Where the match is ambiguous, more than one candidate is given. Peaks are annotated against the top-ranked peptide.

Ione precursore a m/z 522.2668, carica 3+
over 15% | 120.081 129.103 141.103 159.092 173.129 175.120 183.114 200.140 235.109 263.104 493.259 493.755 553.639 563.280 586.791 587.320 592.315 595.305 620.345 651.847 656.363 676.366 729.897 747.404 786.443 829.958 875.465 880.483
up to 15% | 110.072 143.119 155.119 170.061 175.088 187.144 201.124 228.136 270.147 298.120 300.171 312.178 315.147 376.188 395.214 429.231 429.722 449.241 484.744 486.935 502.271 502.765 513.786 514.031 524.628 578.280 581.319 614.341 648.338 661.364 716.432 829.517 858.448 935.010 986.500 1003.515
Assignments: 175.120 is y1 | 312.178 is y2 | 449.241 is y3 | 563.280 is y4 | 676.366 is y5 | 747.404 is y6 | 875.465 is y7 | 1003.515 is y8 | 502.271 is y8²⁺ | 595.305 is y9²⁺ | 651.847 is y10²⁺ | 263.104 is b2 | 376.188 is b3 | 429.722 is y7-NH3²⁺ | 986.500 is y8-NH3 | 493.755 is y8-NH3²⁺ | 586.791 is y9-NH3²⁺ | 235.109 is a2 | 200.140 is internal-LN-CO | 228.136 is internal-LN | 300.171 is internal-LW | 315.147 is internal-WQ | 110.072 is imm. H | 120.081 is imm. F | 159.092 is imm. W
Candidate peptides:
* DFLWQQALNHHR (confidence 0.99)
Chemical formula: C71H101N23O18 | Error: +5.8 ppm | Explained intensity: 50% | Taxon: Acididesulfobacillus acetoxydans | Observed mass: 1563.779 Da | Residues whose order the peaks leave open: D1-F2

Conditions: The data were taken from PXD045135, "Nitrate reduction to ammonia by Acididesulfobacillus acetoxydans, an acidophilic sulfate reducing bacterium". The sample under study is from Acididesulfobacillus acetoxydans. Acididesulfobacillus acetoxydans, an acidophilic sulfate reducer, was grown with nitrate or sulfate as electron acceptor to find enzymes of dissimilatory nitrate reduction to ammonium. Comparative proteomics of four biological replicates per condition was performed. Recorded for this sample: strain: DSM 29876; material: cells; medium: anoxic basal medium with glycerol and yeast extract; time: mid-exponential phase; treatment: nitrate as electron acceptor (20 mM nitrate). Proteolytic enzyme: trypsin. The instrument was Orbitrap Exploris 480, and the fragmentation method was HCD.